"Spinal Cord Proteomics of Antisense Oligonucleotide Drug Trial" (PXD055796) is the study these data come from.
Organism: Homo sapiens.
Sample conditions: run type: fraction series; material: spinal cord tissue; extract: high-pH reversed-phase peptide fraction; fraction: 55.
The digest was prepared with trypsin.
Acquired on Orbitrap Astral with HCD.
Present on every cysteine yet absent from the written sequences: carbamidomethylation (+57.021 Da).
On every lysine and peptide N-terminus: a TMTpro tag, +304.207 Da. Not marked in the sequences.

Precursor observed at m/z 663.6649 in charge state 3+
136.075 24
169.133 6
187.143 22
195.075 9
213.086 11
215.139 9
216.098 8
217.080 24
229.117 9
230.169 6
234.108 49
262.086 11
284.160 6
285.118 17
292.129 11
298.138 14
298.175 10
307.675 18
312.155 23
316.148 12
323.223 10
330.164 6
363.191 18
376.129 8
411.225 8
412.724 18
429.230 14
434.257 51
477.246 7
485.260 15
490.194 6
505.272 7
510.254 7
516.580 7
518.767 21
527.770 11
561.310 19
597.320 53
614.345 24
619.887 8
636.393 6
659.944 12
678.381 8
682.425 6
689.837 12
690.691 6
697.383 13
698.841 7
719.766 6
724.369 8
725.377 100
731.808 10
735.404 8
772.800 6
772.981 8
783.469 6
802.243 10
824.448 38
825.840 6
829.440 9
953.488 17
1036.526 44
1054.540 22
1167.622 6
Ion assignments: imm(Y) = 136.075, int. TI-28 = 187.143, int. TI = 215.139, y2-18 = 216.098, y2-17 = 217.080, int. VE = 229.117, y2 = 234.108, int. CT = 262.086, int. YQ = 292.129, int. VDT-18 = 298.138, int. VET-18 = 312.155, int. VDT = 316.148, int. VET = 330.164, y3-18 = 376.129, b1 = 434.257, y4-17 = 490.194, b2 = 597.320, a3 = 697.383, b3 = 725.377, b4 = 824.448, b5 = 953.488, b6-18 = 1036.526, b6 = 1054.540, b7 = 1167.622
Top candidate: EYQVETIVDTLCTN
Match confidence: secure, 99%
Calculated monoisotopic mass: 1987.9733 Da | Precursor mass error: -0.2 ppm | Explained intensity: 58% | Cleavages seen: 8 of 13 | Observed mass: 1987.973 Da | Termini: one end was not made by the enzyme | Order not fixed by the main ion series: V8-C12, T13-N14